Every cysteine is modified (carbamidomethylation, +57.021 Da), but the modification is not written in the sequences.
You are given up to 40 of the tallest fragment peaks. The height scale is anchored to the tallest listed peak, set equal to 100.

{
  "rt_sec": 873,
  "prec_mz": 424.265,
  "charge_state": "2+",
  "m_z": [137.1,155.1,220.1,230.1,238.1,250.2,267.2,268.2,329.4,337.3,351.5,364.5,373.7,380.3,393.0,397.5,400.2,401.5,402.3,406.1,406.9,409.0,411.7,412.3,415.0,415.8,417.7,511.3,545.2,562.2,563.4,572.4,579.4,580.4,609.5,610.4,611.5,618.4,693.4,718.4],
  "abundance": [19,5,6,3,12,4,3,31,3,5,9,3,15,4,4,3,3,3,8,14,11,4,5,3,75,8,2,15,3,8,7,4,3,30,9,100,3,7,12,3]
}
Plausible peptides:
1. TK(+8)VNEIK(+8) - high, 99%
Modified residues: a heavy SILAC label on K2 and a heavy SILAC label on K7; Chemical formula: C24[13C]12H66N6[15N]4O12; Calculated mass: 846.5146 Da; Bonds covered: 5 of 6; Protein match: Trigger factor (tig, A6QHK9); Neutral mass: 846.515 Da; Order not shown by the fragments: N4-E5
Peak identities:
y1-H2O: 137.1
y1: 155.1
b2-H2O: 220.1
b2: 238.1
y2-H2O: 250.2
y2: 268.2
b3: 337.3
y6++: 373.7
y3-NH3: 380.3
precursor-H2O++: 415.0
y4: 511.3
b5: 580.4
y5: 610.4
y5 iso1: 611.5
b6: 693.4

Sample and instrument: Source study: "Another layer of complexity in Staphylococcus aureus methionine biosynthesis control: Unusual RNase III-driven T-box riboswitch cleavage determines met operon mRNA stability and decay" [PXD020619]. The sample comes from Staphylococcus aureus subsp. aureus str. Newman. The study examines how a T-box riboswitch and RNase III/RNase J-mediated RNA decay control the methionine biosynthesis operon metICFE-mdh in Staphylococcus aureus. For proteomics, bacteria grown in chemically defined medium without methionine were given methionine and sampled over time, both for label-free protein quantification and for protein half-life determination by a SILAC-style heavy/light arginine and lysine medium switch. The proteins were cleaved with trypsin. The fragments were produced by CID. MS2 resolution: low (0.5 m/z tolerance).